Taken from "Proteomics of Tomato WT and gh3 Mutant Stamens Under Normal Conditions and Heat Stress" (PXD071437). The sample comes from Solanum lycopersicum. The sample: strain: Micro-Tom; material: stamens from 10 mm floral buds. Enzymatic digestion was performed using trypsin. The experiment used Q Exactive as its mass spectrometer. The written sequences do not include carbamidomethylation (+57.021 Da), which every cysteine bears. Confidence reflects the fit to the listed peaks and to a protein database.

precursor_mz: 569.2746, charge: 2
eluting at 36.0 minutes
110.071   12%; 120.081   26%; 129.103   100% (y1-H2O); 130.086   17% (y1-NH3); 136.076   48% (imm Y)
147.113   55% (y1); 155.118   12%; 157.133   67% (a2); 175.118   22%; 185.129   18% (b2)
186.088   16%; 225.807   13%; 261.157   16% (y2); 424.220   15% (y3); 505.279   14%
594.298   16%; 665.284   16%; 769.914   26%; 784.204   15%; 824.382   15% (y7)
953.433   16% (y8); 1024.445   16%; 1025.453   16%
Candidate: LAEDGDIYNK
Chance of being right: 99%
Competing matches: none found
Molecular formula: C49H76N12O19 | Theoretical neutral mass: 1136.5350 Da | Matched intensity: 63% | Bonds covered: 5 of 9 | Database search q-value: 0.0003 | From protein: DNA replication licensing factor MCM7 (LOC101243636, A0A3Q7EHI4) | Position in protein: 320-329 | Taxon: Solanum lycopersicum | Precursor neutral mass: 1136.535 Da